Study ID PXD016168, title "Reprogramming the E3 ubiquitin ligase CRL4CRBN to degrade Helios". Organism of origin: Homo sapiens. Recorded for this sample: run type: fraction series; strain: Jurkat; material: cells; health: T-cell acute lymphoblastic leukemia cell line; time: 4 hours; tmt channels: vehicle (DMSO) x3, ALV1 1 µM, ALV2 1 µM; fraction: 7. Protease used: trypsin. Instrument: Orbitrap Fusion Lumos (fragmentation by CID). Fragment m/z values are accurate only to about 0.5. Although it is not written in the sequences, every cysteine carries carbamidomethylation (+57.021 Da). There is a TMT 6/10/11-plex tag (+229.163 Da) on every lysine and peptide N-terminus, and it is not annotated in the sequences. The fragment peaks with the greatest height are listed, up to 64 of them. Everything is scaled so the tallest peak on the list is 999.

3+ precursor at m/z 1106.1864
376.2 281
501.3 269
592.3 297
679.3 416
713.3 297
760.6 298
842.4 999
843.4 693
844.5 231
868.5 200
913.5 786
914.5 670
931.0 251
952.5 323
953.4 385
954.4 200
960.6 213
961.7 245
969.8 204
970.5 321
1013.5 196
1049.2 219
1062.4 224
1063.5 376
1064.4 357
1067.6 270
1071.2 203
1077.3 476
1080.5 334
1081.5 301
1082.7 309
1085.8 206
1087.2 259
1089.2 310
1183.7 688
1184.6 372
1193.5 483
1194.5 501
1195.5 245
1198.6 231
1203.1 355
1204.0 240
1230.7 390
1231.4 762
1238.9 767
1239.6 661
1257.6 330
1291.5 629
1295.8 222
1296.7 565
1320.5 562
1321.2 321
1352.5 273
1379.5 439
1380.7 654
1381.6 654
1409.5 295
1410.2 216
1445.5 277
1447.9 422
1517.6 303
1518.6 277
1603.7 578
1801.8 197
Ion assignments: 842.4: b6, 913.5: b7, 843.4: b6 13C, 1193.5: y11, 1379.5: y12, 679.3: y6, 1080.5: y10, 952.5: y9, 592.3: y5, 1067.6: b9, 501.3: b3, 1062.4: y10-H2O or b17++, 1295.8: y23++, 960.6: b16-H2O++, 969.8: b16++
What it could be:
* AEAPEDAPGVQELYTHWLQGTDSECAGR (fairly high)
Calculated mass: 3315.5305 Da; Matched intensity: 25%; Bond coverage: 11 of 27; Protein: Cytosolic iron-sulfur assembly component 3 (CIAO3, Q9H6Q4); Position in protein: 429-456; Taxon: Homo sapiens; Observed mass: 3315.537 Da